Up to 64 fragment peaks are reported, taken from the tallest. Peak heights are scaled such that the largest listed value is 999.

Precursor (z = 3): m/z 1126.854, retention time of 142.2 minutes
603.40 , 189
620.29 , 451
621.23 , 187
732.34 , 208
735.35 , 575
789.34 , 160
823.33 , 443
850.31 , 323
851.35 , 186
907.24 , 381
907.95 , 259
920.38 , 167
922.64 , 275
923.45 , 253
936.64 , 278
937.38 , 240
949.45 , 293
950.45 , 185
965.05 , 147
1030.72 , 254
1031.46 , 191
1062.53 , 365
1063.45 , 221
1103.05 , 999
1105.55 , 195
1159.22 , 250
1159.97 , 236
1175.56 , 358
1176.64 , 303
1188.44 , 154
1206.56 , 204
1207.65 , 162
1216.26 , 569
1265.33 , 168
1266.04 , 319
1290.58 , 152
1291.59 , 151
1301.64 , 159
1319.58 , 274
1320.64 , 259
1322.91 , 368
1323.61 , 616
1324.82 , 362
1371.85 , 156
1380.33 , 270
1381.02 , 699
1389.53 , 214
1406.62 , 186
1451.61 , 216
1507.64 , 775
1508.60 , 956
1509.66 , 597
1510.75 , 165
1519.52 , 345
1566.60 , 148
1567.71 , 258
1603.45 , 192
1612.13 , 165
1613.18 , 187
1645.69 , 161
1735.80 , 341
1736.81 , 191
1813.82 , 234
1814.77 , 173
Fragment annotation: {"b3": 603.40, "y5": 620.29, "y5 M+1": 621.23, "b4": 732.34, "y6": 735.35, "b5": 789.34, "y14++": 823.33, "y7": 850.31, "y7 M+1": 851.35, "y16++": 907.24, "b6": 920.38, "b15++": 936.64, "y8": 949.45, "y8 M+1": 950.45, "b16++": 965.05, "y18++": 1030.72, "y9": 1062.53, "y9 M+1": 1063.45, "b8": 1105.55, "b19++": 1159.22, "y10": 1175.56, "y10 M+1": 1176.64, "b9-H2O": 1188.44, "b9": 1206.56, "b9 M+1": 1207.65, "b21++": 1265.33, "y11": 1290.58, "y11 M+1": 1291.59, "b10-H2O": 1301.64, "b10": 1319.58, "b10 M+1": 1320.64, "b22++": 1322.91, "b23++": 1380.33, "b11": 1406.62, "y13": 1507.64, "b12": 1566.60, "b13-H2O": 1645.69}
Candidate: [TMT6plex]-IMEEGMGQTISC[Carbamidomethyl]PAHGC[Carbamidomethyl]DILVDDNTVMR [almost certain, 99%]
PTMs: a TMT 6/10/11-plex tag on the N-terminus, carbamidomethylation on C12 and carbamidomethylation on C17; Elemental formula: C135[13C]4H229N38[15N]O48S5; Calculated monoisotopic mass: 3377.5385 Da; Explained intensity: 51%; Bonds covered: 19 of 27; Species: Homo sapiens; Measured neutral mass: 3377.540 Da; Residues whose order the peaks leave open: I1-E3, G7-Q8, P13-A14, N24-R28

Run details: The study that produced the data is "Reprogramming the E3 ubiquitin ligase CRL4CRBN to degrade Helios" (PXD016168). This one is from Homo sapiens. The sample was digested using trypsin. For these measurements the instrument was Orbitrap Fusion Lumos and fragmentation was done by CID. Fragment tolerance: 0.5 m/z.